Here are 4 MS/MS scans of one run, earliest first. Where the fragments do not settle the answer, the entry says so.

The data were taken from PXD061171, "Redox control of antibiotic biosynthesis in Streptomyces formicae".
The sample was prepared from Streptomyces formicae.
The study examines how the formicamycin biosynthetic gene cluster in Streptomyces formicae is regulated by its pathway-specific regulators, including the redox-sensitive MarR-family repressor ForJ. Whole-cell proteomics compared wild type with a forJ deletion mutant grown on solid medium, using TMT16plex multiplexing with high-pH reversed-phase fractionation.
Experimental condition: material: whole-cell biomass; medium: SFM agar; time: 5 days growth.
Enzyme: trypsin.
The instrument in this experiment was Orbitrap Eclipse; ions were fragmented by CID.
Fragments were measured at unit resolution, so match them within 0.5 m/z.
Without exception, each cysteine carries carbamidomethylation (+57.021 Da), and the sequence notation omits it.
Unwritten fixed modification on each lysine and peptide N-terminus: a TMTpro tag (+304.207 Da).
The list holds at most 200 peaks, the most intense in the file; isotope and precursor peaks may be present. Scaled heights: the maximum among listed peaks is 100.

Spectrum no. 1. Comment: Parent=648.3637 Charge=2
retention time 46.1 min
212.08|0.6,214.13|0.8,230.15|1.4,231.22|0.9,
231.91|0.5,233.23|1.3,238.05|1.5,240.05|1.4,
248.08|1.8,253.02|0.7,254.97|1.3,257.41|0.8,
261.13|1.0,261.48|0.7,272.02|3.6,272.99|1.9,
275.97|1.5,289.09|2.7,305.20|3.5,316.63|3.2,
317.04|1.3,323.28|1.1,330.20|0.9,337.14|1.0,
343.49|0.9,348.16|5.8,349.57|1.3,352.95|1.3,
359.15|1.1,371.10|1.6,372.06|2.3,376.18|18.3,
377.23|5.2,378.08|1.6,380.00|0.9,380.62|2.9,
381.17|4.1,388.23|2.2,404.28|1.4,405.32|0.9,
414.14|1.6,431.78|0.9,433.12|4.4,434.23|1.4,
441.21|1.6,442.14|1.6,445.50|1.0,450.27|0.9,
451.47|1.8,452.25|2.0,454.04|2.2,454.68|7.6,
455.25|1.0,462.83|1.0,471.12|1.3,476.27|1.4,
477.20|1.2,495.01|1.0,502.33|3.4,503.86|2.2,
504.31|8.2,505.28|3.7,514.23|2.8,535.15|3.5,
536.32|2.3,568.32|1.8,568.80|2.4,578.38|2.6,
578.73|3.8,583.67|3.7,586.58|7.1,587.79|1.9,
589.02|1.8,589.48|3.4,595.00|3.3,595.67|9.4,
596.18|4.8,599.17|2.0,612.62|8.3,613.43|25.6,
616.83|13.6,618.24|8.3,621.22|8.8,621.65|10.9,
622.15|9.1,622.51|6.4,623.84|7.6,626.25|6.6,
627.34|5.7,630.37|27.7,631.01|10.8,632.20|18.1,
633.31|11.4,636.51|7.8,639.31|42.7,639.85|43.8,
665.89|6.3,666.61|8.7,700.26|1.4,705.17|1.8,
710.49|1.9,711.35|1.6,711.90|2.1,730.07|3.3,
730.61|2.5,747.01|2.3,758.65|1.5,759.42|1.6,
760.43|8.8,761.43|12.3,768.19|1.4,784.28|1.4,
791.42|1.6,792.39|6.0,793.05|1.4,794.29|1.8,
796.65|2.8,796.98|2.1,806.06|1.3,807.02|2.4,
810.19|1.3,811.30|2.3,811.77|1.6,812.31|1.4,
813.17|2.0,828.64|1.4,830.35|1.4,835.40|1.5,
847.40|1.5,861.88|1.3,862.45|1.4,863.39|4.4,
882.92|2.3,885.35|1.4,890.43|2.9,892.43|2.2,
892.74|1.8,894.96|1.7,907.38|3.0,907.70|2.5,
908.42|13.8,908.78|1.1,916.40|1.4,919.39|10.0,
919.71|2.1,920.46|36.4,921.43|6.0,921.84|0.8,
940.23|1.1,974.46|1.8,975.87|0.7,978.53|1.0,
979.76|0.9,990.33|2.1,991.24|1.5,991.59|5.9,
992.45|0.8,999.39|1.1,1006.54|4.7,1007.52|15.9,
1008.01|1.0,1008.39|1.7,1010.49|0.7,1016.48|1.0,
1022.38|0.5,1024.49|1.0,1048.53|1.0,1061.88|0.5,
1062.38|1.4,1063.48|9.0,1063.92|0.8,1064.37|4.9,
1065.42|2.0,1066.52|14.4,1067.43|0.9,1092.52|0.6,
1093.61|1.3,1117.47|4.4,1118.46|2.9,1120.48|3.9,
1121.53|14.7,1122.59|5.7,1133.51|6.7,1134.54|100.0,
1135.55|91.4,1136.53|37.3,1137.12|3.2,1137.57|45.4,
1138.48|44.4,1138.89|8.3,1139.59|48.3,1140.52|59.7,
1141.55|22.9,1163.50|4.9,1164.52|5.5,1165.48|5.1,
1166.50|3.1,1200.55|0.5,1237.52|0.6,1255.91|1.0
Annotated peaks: 289.09 y2 +NR, 388.23 y3 +V, 535.15 y4 +F, 792.39 y6 +QQ[Deamidated], 863.39 y7 +A, 920.46 y8 +G, 376.18 b1 +A, 504.31 b3 +GA, 632.20 b4 +Q, 761.43 b5 +Q[Deamidated], 908.42 b6 +F, 1007.52 b7 +V, 1121.53 b8 +N, 890.43 b6-18, 348.16 a1, 639.31 precursor-18^2, 377.23 b1 isotope, 505.28 b3 isotope, 921.43 y8 isotope, 1122.59 b8 isotope
Possible identities:
1) AGAQQ[Deamidated]FVNR | medium, 70%
2) AGAQ[Deamidated]QFVNR | very low, 10%
Protein match: Htaa domain-containing protein (KY5_2268c, A0A291Q6Z4) | Precursor neutral mass: 1294.713 Da

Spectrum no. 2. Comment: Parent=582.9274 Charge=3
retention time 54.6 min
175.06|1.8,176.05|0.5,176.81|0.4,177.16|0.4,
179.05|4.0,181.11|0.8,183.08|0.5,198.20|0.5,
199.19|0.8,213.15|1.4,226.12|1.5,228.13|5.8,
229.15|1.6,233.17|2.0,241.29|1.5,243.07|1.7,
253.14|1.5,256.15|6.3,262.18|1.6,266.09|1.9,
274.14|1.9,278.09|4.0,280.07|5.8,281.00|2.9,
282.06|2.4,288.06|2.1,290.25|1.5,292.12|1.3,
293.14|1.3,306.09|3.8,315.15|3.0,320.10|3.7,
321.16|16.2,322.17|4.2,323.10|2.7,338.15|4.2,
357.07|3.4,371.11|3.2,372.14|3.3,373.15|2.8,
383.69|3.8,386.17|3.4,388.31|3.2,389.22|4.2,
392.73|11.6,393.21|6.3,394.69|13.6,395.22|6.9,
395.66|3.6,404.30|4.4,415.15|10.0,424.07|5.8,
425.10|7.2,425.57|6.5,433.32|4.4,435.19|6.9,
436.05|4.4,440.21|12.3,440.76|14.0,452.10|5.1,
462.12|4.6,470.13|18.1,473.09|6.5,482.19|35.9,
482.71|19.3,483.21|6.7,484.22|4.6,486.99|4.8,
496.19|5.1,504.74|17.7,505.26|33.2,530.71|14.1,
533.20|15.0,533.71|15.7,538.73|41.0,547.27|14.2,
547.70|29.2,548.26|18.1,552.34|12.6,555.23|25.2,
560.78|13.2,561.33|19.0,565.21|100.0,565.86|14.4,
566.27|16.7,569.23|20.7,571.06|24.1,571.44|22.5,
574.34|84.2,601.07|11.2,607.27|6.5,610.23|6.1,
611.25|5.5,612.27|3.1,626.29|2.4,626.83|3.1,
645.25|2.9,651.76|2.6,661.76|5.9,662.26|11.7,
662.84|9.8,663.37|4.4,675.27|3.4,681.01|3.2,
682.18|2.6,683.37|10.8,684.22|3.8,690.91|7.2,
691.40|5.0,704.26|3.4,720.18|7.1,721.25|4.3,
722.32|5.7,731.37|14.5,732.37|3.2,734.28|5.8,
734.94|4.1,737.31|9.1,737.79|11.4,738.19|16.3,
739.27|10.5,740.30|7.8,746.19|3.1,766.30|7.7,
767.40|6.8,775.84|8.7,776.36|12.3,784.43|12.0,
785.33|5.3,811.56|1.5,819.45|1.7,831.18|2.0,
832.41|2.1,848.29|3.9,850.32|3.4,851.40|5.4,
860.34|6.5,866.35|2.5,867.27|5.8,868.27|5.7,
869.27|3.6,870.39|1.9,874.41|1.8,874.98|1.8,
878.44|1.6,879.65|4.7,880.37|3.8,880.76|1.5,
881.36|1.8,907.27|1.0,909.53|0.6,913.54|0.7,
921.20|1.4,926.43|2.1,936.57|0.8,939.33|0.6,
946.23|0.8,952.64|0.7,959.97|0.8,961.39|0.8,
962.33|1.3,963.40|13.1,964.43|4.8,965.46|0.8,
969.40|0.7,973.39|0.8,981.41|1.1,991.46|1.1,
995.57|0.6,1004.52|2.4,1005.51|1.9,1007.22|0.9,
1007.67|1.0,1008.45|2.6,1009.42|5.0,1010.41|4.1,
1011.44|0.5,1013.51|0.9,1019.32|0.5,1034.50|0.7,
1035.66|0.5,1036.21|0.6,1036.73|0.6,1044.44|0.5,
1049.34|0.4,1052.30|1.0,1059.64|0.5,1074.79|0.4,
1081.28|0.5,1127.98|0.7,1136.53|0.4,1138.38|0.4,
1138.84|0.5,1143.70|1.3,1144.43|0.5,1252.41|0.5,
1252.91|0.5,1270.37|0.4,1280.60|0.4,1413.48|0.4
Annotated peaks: 179.05 y1 +C, 280.07 y2 +T, 424.07 y4 +GS, 610.23 y6 +DA, 738.19 y8 +GA, 867.27 y9 +E, 404.30 b1 +V, 766.30 b4 +SDC, 1008.45 b6 +IE, 533.71 b7^2 +G, 569.23 b8^2 +A, 662.26 b10^2 +DA, 784.43 b13^2 +GST
Possible identities:
1) VSDCIEGADAGSTC isolated at M+1 | fairly high, 90%
Intensity explained: 9% | Protein match: Putative integral membrane protein (KY5_4679, A0A291QDX1) | Precursor neutral mass: 1745.760 Da (M+1 peak)

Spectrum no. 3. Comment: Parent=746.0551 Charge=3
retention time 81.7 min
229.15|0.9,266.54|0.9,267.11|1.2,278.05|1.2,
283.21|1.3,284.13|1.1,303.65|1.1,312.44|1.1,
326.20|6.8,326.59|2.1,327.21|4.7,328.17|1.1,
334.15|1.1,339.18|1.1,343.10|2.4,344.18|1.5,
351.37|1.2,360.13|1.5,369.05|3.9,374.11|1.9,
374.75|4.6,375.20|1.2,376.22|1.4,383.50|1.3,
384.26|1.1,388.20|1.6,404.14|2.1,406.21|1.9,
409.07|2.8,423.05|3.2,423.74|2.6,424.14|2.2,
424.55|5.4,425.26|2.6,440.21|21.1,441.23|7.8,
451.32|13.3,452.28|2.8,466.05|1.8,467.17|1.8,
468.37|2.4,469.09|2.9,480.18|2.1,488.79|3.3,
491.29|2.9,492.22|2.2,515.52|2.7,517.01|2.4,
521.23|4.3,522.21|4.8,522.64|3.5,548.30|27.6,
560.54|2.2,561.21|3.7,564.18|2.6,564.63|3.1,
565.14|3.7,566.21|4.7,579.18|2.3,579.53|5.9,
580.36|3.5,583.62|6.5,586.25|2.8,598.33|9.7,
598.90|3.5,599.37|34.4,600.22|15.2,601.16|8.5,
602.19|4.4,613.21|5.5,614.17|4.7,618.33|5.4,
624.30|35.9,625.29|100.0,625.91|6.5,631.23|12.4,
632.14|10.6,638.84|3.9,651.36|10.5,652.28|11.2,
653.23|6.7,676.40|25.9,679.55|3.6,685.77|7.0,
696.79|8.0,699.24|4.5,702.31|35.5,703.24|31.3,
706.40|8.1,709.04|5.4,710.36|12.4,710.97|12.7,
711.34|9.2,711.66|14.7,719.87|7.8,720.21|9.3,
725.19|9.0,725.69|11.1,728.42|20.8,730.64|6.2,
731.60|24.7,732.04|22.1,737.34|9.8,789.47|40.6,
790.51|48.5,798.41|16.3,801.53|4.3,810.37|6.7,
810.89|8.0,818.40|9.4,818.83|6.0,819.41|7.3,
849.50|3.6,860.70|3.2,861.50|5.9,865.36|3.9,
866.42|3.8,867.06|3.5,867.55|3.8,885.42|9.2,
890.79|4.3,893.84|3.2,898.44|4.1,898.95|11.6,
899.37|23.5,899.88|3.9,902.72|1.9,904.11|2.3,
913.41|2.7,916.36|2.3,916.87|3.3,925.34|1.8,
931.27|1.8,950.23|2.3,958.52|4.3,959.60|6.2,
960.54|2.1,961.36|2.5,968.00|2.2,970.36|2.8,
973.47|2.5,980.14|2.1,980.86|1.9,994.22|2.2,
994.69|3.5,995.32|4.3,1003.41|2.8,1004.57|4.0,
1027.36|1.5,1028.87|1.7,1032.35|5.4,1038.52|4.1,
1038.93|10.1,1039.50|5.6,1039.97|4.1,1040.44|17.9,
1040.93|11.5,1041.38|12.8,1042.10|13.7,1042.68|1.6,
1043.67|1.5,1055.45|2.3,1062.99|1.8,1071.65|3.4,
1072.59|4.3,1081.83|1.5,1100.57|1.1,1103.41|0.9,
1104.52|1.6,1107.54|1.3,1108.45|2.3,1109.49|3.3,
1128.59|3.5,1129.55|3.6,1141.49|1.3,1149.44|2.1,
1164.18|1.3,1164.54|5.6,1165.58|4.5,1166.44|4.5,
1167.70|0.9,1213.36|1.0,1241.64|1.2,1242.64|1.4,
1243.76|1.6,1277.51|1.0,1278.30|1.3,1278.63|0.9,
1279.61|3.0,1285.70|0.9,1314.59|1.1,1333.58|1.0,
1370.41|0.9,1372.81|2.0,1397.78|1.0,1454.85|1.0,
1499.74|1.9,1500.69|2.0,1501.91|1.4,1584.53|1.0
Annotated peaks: 440.21 y4, 737.34 y6 +HC, 865.36 y7 +Q, 1164.54 y10 +GLE, 491.29 b1 +W, 651.36 b2 +C, 958.52 b5 +PPL, 1071.65 b6 +L, 1128.59 b7 +G, 818.40 b11^2, 720.21 y6-17 or a3, 441.23 y4 isotope, 1165.58 y10 isotope
Possible identities:
1) WCPPLLGLEQHCPPAR isolated at M+1 | fairly high, 85%
Intensity explained: 8% | Protein match: Nodulin / glutamate-ammonia ligase-like protein (KY5_1856c, A0A291Q611) | Precursor neutral mass: 2235.143 Da (M+1 peak)

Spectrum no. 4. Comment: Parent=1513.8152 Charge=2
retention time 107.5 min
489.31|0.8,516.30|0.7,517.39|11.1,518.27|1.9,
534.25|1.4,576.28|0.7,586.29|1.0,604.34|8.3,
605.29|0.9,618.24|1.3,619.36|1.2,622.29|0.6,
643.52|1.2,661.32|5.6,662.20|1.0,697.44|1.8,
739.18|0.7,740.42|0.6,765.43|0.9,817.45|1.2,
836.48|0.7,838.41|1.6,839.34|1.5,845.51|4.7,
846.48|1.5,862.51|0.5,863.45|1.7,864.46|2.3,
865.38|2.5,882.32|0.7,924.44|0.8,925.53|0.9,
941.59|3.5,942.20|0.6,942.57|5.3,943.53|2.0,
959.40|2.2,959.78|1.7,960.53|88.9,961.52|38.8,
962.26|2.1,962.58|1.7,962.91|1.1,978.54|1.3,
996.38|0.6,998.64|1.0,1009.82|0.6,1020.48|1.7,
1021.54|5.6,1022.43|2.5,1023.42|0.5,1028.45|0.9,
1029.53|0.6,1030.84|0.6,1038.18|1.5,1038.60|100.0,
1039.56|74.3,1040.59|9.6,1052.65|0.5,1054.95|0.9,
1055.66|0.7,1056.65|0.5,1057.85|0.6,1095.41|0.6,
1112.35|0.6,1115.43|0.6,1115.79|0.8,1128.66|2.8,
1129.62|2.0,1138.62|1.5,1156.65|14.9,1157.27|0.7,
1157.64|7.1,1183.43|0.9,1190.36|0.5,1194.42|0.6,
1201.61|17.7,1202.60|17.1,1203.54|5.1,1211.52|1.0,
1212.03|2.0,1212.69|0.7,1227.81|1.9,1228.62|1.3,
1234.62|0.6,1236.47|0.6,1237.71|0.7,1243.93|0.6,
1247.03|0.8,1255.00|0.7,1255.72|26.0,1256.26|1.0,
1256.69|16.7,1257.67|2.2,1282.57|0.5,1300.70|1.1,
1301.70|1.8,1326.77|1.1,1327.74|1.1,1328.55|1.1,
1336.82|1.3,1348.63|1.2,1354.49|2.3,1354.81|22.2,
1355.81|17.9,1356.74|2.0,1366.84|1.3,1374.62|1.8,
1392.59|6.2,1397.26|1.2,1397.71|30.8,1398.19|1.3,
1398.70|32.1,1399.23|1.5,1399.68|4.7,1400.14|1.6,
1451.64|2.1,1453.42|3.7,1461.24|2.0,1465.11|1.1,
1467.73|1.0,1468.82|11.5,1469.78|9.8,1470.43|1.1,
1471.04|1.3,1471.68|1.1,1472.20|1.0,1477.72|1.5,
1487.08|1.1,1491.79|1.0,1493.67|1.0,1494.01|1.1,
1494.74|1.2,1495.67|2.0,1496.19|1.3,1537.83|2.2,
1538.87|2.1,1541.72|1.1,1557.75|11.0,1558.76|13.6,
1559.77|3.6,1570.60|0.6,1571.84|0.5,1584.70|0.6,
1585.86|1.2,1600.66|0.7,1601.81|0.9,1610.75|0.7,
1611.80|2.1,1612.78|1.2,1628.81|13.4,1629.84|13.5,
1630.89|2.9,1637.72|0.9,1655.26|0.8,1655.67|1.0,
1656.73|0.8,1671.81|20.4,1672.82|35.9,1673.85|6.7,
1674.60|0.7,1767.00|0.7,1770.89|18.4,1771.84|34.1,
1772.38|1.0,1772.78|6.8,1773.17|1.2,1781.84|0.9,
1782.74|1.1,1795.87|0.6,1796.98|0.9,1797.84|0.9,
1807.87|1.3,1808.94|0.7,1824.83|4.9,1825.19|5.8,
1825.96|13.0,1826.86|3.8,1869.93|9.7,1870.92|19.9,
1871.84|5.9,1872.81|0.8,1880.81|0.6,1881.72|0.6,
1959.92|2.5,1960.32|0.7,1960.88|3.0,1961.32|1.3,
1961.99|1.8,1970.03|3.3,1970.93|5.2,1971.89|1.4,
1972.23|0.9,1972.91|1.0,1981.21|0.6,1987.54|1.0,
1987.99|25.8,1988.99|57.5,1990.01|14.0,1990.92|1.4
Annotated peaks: 941.59 y7, 1038.60 y8 +P, 1201.61 y9 +Y, 1397.71 y11 +PV, 1557.75 y12 +C, 1671.81 y13 +N, 1770.89 y14 +V, 1869.93 y15 +V, 517.39 b2 +LV, 604.34 b3 +S, 661.32 b4 +G, 845.51 b6 +PS, 960.53 b7 +D, 1156.65 b9 +PV, 1255.72 b10 +V, 1354.81 b11 +V, 1468.82 b12 +N, 1628.81 b13 +C, 1824.83 b15 +PV, 1987.99 b16 +Y, 1021.54 y8-17, 942.57 b7-18, 1611.80 b13-17, 1970.03 b16-18, 1970.93 b16-17, 1128.66 a9, 518.27 b2 isotope, 605.29 b3 isotope, 662.20 b4 isotope, 846.48 b6 isotope, 943.53 b7-18 isotope, 961.52 b7 isotope, 1022.43 y8-17 isotope, 1039.56 y8 isotope, 1355.81 b11 isotope, 1469.78 b12 isotope, 1612.78 b13-17 isotope, 1629.84 b13 isotope, 1971.89 b16-17 isotope
Possible identities:
1) LVSGPSDPVVVNCPVYPPFYLFVR isolated at M+1 | high, 99%
Intensity explained: 57% | Protein match: cysteine-S-conjugate beta-lyase (KY5_7927c, A0A291QNB3) | Precursor neutral mass: 3025.616 Da (M+1 peak)